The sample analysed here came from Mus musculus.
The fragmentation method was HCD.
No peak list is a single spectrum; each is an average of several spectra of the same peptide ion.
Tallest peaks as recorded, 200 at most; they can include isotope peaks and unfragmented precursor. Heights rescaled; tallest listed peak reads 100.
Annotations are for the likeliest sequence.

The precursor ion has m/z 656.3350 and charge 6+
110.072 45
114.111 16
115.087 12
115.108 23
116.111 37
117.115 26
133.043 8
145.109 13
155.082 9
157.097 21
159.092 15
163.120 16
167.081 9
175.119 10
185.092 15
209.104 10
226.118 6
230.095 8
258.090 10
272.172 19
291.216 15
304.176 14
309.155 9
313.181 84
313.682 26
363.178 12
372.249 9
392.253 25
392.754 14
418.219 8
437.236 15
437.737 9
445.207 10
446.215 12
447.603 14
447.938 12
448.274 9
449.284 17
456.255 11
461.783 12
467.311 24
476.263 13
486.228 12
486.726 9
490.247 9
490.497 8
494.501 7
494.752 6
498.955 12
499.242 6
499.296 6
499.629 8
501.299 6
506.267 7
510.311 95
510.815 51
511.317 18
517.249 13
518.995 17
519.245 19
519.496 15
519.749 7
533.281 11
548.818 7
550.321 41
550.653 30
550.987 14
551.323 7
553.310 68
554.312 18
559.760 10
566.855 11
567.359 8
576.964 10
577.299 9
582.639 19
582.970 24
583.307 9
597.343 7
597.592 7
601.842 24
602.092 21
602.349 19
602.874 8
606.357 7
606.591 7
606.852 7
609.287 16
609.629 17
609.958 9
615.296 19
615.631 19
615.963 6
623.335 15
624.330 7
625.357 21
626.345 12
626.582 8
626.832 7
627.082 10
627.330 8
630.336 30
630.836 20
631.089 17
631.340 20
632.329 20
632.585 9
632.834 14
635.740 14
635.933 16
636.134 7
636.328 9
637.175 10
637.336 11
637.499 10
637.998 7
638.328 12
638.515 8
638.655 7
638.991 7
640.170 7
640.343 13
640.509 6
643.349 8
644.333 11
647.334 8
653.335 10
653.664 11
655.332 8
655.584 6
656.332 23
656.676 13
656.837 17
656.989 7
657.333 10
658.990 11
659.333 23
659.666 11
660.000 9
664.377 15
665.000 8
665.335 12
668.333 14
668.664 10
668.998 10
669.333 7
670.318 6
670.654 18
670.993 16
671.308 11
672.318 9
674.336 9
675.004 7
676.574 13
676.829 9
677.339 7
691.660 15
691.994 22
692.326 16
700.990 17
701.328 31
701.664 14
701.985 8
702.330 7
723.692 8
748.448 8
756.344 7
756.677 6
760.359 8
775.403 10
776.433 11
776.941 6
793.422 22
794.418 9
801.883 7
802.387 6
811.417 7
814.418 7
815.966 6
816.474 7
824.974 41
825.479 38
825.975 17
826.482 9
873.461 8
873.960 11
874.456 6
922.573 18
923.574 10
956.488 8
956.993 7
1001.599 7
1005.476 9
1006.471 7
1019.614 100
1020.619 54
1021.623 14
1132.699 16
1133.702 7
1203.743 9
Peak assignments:
175.119 y1
272.172 y2
456.255 y4
553.310 y5
461.783 y7++
1019.614 y8
510.311 y8++
1132.699 y9
566.855 y9++
1203.743 y10
447.603 y11+++
824.974 y15++
550.321 y15+++
372.249 b2
615.296 b15+++
700.990 b17+++
1001.599 y8-H2O
815.966 y15-H2O++
625.357 b5-H3PO4
313.181 b5-H3PO4++
445.207 b7-H2O++
506.267 b9-H3PO4++
873.461 b15-H3PO4++
653.335 parent-H2O^6
656.332 parent^6
155.082 internal-PG
157.097 internal-PS-CO
167.081 internal-PS-H2O
185.092 internal-PS
209.104 internal-HA
230.095 internal-PC(+57.02)-CO
258.090 internal-PC(+57.02)
309.155 internal-PGPG
363.178 internal-PGHA
446.215 internal-PGPGH
467.311 internal-PPK(+144.10)
476.263 internal-PGHAL
517.249 internal-PGPGHA
577.299 internal-WHRP
748.448 internal-PPK(+144.10)PPS
110.072 Imm-H
133.043 Imm-C(cam)
159.092 Imm-W
145.109 whole tag
114.111 tag reporter
115.108 tag reporter
116.111 tag reporter
117.115 tag reporter
313.682 b5-H3PO4++ iso1
447.938 y11+++ iso1
448.274 y11+++ iso2
510.815 y8++ iso1
511.317 y8++ iso2
550.653 y15+++ iso1
550.987 y15+++ iso2
551.323 y15+++ iso3
554.312 y5 iso1
567.359 y9++ iso1
615.631 b15+++ iso1
615.963 b15+++ iso2
701.328 b17+++ iso1
701.664 b17+++ iso2
816.474 y15-H2O++ iso1
825.479 y15++ iso1
825.975 y15++ iso2
826.482 y15++ iso3
873.960 b15-H3PO4++ iso1
874.456 b15-H3PO4++ iso2
1020.619 y8 iso1
1021.623 y8 iso2
1133.702 y9 iso1
Possible sequences: {"(+144.10)-ARPSS(+79.97)PSTTWHRPASPC(+57.02)PSPGPGHALPPK(+144.10)PPSPR": "toss-up, 40%", "(+144.10)-ARPSSPSTTWHRPAS(+79.97)PC(+57.02)PSPGPGHALPPK(+144.10)PPSPR": "long shot, 15%", "(+144.10)-ARPSSPSTTWHRPASPC(+57.02)PS(+79.97)PGPGHALPPK(+144.10)PPSPR": "long shot, 10%", "(+144.10)-ARPSSPS(+79.97)TTWHRPASPC(+57.02)PSPGPGHALPPK(+144.10)PPSPR": "long shot, 10%"}